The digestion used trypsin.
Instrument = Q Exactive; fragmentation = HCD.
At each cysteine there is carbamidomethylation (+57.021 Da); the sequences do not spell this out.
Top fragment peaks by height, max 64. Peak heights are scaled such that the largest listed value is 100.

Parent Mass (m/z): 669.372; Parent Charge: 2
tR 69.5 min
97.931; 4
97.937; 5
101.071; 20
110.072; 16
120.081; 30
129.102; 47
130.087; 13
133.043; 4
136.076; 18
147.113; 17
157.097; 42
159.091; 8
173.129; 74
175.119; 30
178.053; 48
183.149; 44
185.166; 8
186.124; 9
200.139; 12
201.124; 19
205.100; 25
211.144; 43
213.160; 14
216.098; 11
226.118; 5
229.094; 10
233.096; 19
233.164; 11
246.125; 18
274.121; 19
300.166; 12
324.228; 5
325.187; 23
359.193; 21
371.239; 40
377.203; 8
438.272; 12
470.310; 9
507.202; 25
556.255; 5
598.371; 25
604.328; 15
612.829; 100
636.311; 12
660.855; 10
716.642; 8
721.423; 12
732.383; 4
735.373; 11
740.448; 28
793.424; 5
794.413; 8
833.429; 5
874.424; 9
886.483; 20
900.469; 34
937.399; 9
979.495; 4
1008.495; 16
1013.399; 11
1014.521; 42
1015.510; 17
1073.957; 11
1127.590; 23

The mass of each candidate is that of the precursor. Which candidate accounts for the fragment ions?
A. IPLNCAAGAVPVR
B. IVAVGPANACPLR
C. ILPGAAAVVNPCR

Chosen: A (IPLNCAAGAVPVR). Matching b and y ions: 12 for A, 3 for B and 4 for C.

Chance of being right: 99%
Peaks accounted for: 133.043 immonium C(cam), 175.119 y1+, 183.149 a2+, 211.144 b2+, 324.228 b3+, 325.187 internal PLN, 371.239 y3+, 438.272 b4+, 470.310 y4+, 556.255 internal PLNCA, 598.371 y6+, 612.829 y12++, 660.855 p-NH3++, 740.448 y8+, 900.469 y9+, 1014.521 y10+, 1127.590 y11+